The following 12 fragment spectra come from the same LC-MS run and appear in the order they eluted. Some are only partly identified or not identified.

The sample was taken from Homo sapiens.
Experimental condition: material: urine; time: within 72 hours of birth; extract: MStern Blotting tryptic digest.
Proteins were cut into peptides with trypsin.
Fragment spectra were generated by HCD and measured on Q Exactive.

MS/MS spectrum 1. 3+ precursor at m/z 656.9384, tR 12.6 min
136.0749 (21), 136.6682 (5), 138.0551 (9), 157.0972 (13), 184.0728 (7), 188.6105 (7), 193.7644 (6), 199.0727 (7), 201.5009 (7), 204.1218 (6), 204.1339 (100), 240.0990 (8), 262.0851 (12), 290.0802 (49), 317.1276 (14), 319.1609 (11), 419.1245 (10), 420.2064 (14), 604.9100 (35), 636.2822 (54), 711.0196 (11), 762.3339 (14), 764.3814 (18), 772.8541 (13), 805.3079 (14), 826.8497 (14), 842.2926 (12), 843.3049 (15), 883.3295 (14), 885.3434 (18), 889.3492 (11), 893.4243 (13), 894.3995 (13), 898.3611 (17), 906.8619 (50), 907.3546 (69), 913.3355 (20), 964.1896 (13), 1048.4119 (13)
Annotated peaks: 204.1339 (y2), 319.1609 (y3), 420.2064 (y4), 636.2822 (y6), 764.3814 (y7), 893.4243 (y8), 762.3339 (y14²⁺), 826.8497 (y15²⁺), 906.8619 (y16²⁺), 604.9100 (y16³⁺), 157.0972 (b2), 317.1276 (b3), 842.2926 (b8), 913.3355 (b9), 883.3295 (b16²⁺), 898.3611 (y16-NH3²⁺), 885.3434 (a9), 262.0851 (internal C[Carbamidomethyl]E-CO), 290.0802 (internal C[Carbamidomethyl]E), 136.0749 (Imm-Y)
Best match: GVC[Carbamidomethyl]EETSGAYEKTDTDGK with a sodium ion in place of a proton (+21.982 Da) (unlocalised)
Certainty: probable, 90%
Also possible: none close
Species: Homo sapiens

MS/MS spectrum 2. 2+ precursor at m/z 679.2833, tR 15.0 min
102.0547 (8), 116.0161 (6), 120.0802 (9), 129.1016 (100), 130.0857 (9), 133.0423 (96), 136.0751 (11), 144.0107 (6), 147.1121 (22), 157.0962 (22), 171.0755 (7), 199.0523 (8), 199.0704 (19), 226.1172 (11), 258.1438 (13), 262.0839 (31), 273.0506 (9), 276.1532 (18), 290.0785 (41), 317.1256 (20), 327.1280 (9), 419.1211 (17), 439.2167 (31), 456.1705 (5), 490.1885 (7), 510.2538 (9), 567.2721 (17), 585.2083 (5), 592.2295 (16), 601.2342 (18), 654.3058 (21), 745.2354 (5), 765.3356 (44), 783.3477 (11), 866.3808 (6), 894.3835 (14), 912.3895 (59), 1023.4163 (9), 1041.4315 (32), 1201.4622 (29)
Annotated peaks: 147.1121 (y1), 276.1532 (y2), 439.2167 (y3), 510.2538 (y4), 567.2721 (y5), 654.3058 (y6), 783.3477 (y7), 912.3895 (y8), 1041.4315 (y9), 1201.4622 (y10), 601.2342 (y10²⁺), 157.0962 (b2), 317.1256 (b3), 130.0857 (y1-NH3), 258.1438 (y2-H2O), 765.3356 (y7-H2O), 894.3835 (y8-H2O), 1023.4163 (y9-H2O), 592.2295 (y10-H2O²⁺), 129.1016 (a2), 262.0839 (internal C[Carbamidomethyl]E-CO), 290.0785 (internal C[Carbamidomethyl]E), 419.1211 (internal C[Carbamidomethyl]EE), 102.0547 (Imm-E), 133.0423 (Imm-C(cam)), 136.0751 (Imm-Y)
Best match: GVC[Carbamidomethyl]EET[Formyl]SGAYEK
Certainty: probable, 90%
Also possible: none close
Bonds covered: 10 of 11 | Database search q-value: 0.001 | Species: Homo sapiens

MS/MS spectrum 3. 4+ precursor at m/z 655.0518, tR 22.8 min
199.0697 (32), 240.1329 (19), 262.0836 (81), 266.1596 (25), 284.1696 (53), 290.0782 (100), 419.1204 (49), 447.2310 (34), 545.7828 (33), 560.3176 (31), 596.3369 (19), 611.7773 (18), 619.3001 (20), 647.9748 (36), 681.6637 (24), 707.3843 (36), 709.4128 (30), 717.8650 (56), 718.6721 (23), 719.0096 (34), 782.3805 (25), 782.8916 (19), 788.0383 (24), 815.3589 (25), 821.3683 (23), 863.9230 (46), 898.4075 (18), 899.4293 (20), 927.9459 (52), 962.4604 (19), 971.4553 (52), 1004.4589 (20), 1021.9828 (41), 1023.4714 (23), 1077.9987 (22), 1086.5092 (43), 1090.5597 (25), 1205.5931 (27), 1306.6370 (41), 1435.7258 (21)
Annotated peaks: 284.1696 (y2), 447.2310 (y3), 560.3176 (y4), 707.3843 (y5), 1090.5597 (y9), 545.7828 (y9²⁺), 1205.5931 (y10), 1306.6370 (y11), 717.8650 (y12²⁺), 782.3805 (y13²⁺), 863.9230 (y14²⁺), 899.4293 (y15²⁺), 927.9459 (y16²⁺), 971.4553 (y17²⁺), 647.9748 (y17³⁺), 1021.9828 (y18²⁺), 681.6637 (y18³⁺), 1086.5092 (y19²⁺), 266.1596 (y2-H2O), 962.4604 (y17-H2O²⁺), 1077.9987 (y19-NH3²⁺), 199.0697 (internal TD[Dehydrated]), 262.0836 (internal C[Carbamidomethyl]E-CO), 290.0782 (internal C[Carbamidomethyl]E), 419.1204 (internal C[Carbamidomethyl]EE)
Best match: GVC[Carbamidomethyl]EETSGAYEKTDTD[Dehydrated]GKFLYHK
Certainty: likely, 65%
Also possible: GVC[Carbamidomethyl]EETSGAYEKTDT[Dehydrated]DGKFLYHK (unlikely, 20%)
These differ only in where the modification sits.
Species: Homo sapiens

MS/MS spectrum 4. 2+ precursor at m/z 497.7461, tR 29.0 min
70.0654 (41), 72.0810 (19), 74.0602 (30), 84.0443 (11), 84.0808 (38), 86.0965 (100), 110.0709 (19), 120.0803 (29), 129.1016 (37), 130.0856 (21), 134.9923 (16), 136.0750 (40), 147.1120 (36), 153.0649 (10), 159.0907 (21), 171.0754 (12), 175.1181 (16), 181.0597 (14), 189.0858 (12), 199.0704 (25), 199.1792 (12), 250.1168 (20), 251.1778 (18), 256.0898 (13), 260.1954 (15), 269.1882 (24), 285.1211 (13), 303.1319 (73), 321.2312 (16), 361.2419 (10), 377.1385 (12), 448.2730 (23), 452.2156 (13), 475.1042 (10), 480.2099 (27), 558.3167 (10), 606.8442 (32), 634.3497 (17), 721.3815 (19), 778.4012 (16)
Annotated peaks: 147.1120 (y1), 260.1954 (y2), 361.2419 (y3), 448.2730 (y4), 634.3497 (y5), 721.3815 (y6), 778.4012 (y7), 129.1016 (y1-H2O), 130.0856 (y1-NH3), 199.0704 (b2-H2O), 256.0898 (b3-H2O), 189.0858 (a2), 74.0602 (Imm-T), 84.0808 (Imm-K-NH3), 86.0965 (Imm-L/I), 159.0907 (Imm-W)
Best match: [Formyl]-STGSWSTLK
Certainty: likely, 80%
Also possible: none close

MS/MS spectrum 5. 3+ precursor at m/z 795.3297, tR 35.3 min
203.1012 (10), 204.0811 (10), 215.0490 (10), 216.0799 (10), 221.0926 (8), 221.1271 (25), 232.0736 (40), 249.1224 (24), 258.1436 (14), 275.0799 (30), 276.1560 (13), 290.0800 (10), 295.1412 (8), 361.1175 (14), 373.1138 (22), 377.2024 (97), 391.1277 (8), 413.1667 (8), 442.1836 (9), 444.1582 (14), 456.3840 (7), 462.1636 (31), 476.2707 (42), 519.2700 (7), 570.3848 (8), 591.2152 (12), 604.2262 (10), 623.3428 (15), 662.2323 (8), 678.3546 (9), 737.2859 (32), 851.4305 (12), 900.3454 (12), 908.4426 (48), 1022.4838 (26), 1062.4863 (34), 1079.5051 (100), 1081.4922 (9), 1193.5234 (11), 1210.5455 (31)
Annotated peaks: 276.1560 (y2), 377.2024 (y3), 476.2707 (y4), 623.3428 (y5), 851.4305 (y7), 908.4426 (y8), 1022.4838 (y9), 1079.5051 (y10), 1210.5455 (y11), 232.0736 (b2), 361.1175 (b3), 462.1636 (b4), 737.2859 (b6), 900.3454 (b7), 258.1436 (y2-H2O), 1062.4863 (y10-NH3), 1193.5234 (y11-NH3), 444.1582 (b4-H2O), 591.2152 (b5-H2O), 204.0811 (a2), 221.0926 (internal YG), 221.1271 (internal TF-CO), 249.1224 (internal TF), 275.0799 (internal GGC[Carbamidomethyl]), 290.0800 (internal C[Carbamidomethyl]E), 373.1138 (internal C[Carbamidomethyl]ET-H2O), 391.1277 (internal C[Carbamidomethyl]ET)
Best match: AC[Carbamidomethyl]ETFQYGGC[Carbamidomethyl]MGNGNNFVTEK
Certainty: confident, 99%
Also possible: none close
Bonds covered: 14 of 20 | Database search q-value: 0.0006 | Species: Homo sapiens

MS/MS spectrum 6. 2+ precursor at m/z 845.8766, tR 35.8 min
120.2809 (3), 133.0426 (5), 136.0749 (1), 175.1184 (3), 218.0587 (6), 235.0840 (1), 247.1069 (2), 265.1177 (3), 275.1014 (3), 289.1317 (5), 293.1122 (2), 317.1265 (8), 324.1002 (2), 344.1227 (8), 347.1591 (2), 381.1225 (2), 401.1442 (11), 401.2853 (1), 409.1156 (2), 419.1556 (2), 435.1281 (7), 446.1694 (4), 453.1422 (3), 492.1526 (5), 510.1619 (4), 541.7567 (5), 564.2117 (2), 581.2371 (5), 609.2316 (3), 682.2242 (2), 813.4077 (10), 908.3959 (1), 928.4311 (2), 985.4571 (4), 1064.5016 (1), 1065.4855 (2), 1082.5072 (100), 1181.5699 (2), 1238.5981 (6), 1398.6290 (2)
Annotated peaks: 175.1184 (y1), 401.2853 (y3), 813.4077 (y7), 928.4311 (y8), 985.4571 (y9), 1082.5072 (y10), 541.7567 (y10²⁺), 1181.5699 (y11), 1238.5981 (y12), 1398.6290 (y13), 293.1122 (b2), 453.1422 (b3), 510.1619 (b4), 609.2316 (b5), 1064.5016 (y10-H2O), 1065.4855 (y10-NH3), 275.1014 (b2-H2O), 435.1281 (b3-H2O), 492.1526 (b4-H2O), 265.1177 (a2), 581.2371 (a5), 218.0587 (internal C[Carbamidomethyl]G), 317.1265 (internal C[Carbamidomethyl]GV), 324.1002 (internal YC[Carbamidomethyl]), 381.1225 (internal YC[Carbamidomethyl]G), 133.0426 (Imm-C(cam)), 136.0749 (Imm-Y)
Best match: EYC[Carbamidomethyl]GVPGDGD[Dehydrated]EELLR
Certainty: likely, 65%
Also possible: EYC[Carbamidomethyl]GVPGDGDE[Dehydrated]ELLR (unlikely, 10%); EYC[Carbamidomethyl]GVPGDGDEE[Dehydrated]LLR (unlikely, 10%)
These differ only in where the modification sits.
Species: Homo sapiens

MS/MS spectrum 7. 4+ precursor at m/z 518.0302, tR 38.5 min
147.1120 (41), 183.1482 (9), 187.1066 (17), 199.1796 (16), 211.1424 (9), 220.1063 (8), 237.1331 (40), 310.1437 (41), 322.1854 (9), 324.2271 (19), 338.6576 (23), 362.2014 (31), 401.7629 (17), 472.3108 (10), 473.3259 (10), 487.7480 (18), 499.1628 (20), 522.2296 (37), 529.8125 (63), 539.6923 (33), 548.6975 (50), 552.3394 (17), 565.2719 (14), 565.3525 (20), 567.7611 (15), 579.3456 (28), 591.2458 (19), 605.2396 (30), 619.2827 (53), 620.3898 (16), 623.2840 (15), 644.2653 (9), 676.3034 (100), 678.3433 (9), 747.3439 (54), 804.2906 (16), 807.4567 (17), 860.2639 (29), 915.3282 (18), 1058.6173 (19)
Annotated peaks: 147.1120 (y1), 362.2014 (y3), 522.2296 (y4), 619.2827 (y5), 310.1437 (y5²⁺), 676.3034 (y6), 338.6576 (y6²⁺), 747.3439 (y7), 1058.6173 (b9), 529.8125 (b9²⁺), 579.3456 (b10²⁺), 183.1482 (internal PL-CO), 211.1424 (internal PL), 324.2271 (internal PLL), 552.3394 (internal PLLLD)
Best match: SKKYPLLLDVYAGPC[Carbamidomethyl]SQK isolated at M+2
Certainty: confident, 99%
Also possible: none close
Bonds covered: 8 of 17 | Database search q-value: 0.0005 | Species: Homo sapiens

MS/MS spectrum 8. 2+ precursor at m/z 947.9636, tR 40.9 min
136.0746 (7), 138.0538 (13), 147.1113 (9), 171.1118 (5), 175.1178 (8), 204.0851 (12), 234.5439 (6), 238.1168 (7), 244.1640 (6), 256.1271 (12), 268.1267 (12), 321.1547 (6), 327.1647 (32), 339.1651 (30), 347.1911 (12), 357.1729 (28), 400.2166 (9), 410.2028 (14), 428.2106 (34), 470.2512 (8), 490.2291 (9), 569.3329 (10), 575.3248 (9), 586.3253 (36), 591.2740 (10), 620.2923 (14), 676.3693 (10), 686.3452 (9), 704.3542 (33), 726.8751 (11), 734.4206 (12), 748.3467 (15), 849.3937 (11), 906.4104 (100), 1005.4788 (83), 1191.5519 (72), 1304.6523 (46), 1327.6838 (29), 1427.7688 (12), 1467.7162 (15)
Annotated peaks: 147.1113 (y1), 347.1911 (y3), 620.2923 (y5), 748.3467 (y7), 849.3937 (y8), 906.4104 (y9), 1005.4788 (y10), 1191.5519 (y11), 1304.6523 (y12), 1467.7162 (y13), 357.1729 (b4), 428.2106 (b5), 591.2740 (b6), 704.3542 (b7), 268.1267 (b3-H2O), 339.1651 (b4-H2O), 410.2028 (b5-H2O), 686.3452 (b7-H2O), 171.1118 (a2), 400.2166 (a5), 238.1168 (internal PSA-H2O), 256.1271 (internal PSA), 327.1647 (internal PSAA), 490.2291 (internal PSAAY), 136.0746 (Imm-Y)
Best match: TPSAAYLWVGTGASE[Carbamidomethyl]AEK
Certainty: likely, 70%
Also possible: none close

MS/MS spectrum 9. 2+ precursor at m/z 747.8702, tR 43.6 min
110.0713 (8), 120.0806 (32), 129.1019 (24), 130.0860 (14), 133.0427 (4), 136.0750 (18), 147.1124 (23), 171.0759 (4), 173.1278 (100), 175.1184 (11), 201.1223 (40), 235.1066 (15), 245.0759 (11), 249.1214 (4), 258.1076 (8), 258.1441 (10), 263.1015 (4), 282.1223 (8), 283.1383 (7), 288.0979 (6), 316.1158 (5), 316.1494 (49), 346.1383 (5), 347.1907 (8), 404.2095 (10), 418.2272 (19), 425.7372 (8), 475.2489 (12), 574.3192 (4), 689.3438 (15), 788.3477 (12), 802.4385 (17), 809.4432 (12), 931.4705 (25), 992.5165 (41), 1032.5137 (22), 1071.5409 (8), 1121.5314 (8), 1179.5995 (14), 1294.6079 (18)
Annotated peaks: 147.1124 (y1), 347.1907 (y3), 418.2272 (y4), 689.3438 (y6), 931.4705 (y8), 1032.5137 (y9), 1294.6079 (y11), 201.1223 (b2), 316.1494 (b3), 129.1019 (y1-H2O), 130.0860 (y1-NH3), 258.1441 (y2-H2O), 173.1278 (a2), 235.1066 (internal DF-CO), 249.1214 (internal FT), 263.1015 (internal DF), 120.0806 (Imm-F)
Best match: SLDFTELD[Carbamidomethyl]VAAEK
Certainty: unlikely, 25%
Also possible: SLDFTELDVAAE[Carbamidomethyl]K (unlikely, 20%)
These differ only in where the modification sits.

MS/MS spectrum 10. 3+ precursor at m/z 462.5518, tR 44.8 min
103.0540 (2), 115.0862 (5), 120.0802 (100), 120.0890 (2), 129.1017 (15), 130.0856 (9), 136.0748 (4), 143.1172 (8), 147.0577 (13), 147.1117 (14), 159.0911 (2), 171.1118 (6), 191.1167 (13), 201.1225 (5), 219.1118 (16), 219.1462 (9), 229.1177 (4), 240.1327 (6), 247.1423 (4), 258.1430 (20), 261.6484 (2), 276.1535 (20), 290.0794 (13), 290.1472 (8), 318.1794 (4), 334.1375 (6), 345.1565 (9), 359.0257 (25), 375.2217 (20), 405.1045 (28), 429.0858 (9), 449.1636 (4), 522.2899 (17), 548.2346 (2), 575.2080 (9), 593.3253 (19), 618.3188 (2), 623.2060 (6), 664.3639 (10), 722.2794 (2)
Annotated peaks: 147.1117 (y1), 276.1535 (y2), 375.2217 (y3), 522.2899 (y4), 261.6484 (y4²⁺), 593.3253 (y5), 664.3639 (y6), 345.1565 (b3), 575.2080 (b5), 722.2794 (b6), 129.1017 (y1-H2O), 130.0856 (y1-NH3), 258.1430 (y2-H2O), 191.1167 (internal FA-CO), 201.1225 (internal VE-CO), 219.1118 (internal FA), 219.1462 (internal FV-CO), 229.1177 (internal VE), 247.1423 (internal FV), 290.1472 (internal FAA), 318.1794 (internal AFV), 334.1375 (internal DFA), 449.1636 (internal DDFA), 120.0802 (Imm-F)
Best match: [Carbamyl]-AVMDDFAAFVEK
Certainty: likely, 70%
Also possible: none close

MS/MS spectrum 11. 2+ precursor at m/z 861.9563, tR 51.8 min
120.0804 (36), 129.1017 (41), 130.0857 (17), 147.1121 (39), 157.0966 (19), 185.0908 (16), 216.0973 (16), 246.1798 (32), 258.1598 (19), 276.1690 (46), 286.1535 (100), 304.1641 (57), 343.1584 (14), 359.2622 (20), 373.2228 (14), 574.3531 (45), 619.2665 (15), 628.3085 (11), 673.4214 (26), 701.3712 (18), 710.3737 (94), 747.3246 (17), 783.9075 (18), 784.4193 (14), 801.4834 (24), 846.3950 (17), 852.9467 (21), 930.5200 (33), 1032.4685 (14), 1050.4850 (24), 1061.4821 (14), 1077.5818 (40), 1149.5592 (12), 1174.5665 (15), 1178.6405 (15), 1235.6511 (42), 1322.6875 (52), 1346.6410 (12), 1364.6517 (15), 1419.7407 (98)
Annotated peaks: 147.1121 (y1), 246.1798 (y2), 359.2622 (y3), 574.3531 (y5), 673.4214 (y6), 801.4834 (y7), 930.5200 (y8), 1077.5818 (y9), 1178.6405 (y10), 1235.6511 (y11), 1322.6875 (y12), 1419.7407 (y13), 710.3737 (y13²⁺), 783.9075 (y14²⁺), 157.0966 (b1), 304.1641 (b2), 1050.4850 (b9), 1149.5592 (b10), 1364.6517 (b12), 130.0857 (y1-NH3), 701.3712 (y13-H2O²⁺), 286.1535 (b2-H2O), 628.3085 (b6-H2O), 1032.4685 (b9-H2O), 1346.6410 (b12-H2O), 129.1017 (a1), 276.1690 (a2), 373.2228 (a3), 852.9467 (precursor-H2O²⁺), 185.0908 (internal PS), 216.0973 (internal SQ), 343.1584 (internal PSGT), 619.2665 (internal PSGTFE), 120.0804 (Imm-F)
Best match: [Formyl]-KFPSGTFEQVSQLVK
Certainty: probable, 90%
Also possible: none close
Bonds covered: 13 of 14 | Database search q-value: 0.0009 | Species: Homo sapiens

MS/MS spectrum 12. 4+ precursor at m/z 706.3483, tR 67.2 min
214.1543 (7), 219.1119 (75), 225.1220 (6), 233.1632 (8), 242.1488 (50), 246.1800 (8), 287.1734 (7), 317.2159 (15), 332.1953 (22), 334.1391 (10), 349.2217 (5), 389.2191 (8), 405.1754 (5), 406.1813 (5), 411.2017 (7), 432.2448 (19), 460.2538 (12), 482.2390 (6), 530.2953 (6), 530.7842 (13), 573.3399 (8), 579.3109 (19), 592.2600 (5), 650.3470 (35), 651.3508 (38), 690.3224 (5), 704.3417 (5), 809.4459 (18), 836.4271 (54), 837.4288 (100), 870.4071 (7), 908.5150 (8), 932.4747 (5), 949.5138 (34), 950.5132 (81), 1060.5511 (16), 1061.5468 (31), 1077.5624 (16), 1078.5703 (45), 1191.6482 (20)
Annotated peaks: 246.1800 (y2), 432.2448 (y4), 949.5138 (y8), 1078.5703 (y9), 932.4747 (y8-NH3), 1060.5511 (y9-H2O), 1061.5468 (y9-NH3), 530.7842 (y9-H2O²⁺), 1077.5624 (y19-H2O²⁺), 950.5132 (y8+i)
Best match: ESTPFSGVANQIHTLC[Carbamidomethyl]ERPTYGEVK isolated at M+2
Certainty: possible, 60%
Also possible: none close